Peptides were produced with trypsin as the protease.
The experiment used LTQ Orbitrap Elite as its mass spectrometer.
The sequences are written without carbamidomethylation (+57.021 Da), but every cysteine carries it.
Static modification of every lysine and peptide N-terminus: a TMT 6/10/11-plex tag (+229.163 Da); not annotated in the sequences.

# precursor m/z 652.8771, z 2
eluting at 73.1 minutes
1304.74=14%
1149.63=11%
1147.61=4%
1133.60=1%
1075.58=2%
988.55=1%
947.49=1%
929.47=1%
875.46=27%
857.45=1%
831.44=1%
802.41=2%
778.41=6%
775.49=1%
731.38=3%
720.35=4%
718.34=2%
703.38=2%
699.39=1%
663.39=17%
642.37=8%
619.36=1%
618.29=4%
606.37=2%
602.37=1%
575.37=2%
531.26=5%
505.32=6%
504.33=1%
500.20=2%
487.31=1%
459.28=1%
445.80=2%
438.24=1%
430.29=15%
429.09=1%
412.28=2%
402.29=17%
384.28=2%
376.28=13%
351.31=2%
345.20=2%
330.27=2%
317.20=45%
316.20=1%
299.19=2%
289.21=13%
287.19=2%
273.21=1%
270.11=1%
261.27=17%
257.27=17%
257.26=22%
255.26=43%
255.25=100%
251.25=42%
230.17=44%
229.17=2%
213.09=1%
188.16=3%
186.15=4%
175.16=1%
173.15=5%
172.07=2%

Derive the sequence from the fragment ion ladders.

From precursor m/z 652.8771 and charge 2+, the neutral mass comes to 1303.740 Da.

y series read C-terminus first; origin at water plus a proton (19.018):
y1 376.28: +357.26 = K(+229.16)
y2 505.32: +129.04 = E
y3 606.37: +101.05 = T
y4 663.39: +57.02 = G
y5 778.41: +115.02 = D
y6 875.46: +97.05 = P
y7 988.55: +113.09 = L/I
The last y ion falls 316.20 short of MH+, which corresponds to S with the terminal +229.16

b series | from N-terminus | start H+ (1.007):
b1 317.20: +316.19 = S with the terminal +229.16
b2 430.29: +113.09 = L/I
b4 642.37: +212.08 = a gap that could be D + P
b5 699.39: +57.02 = G
b7 929.47: +230.08 = a gap that could be E + T
The whole peptide (MH+ - H2O) lies 357.27 above the last b ion, matching K(+229.16)

Calculated mass 1303.739 Da; matched peptide SIPDGTEK. The ladders do not distinguish L from I.

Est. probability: 99%
Peak assignments:
mz,ion
376.28,y1
505.32,y2
606.37,y3
663.39,y4
778.41,y5
875.46,y6
438.24,y6^2
988.55,y7
317.20,b1
430.29,b2
642.37,b4
699.39,b5
929.47,b7
487.31,y2-H2O
857.45,y6-H2O
412.28,b2-H2O
289.21,a1
402.29,a2
1304.74,precursor
270.11,int. PDG
500.20,int. PDGTE
230.17,whole tag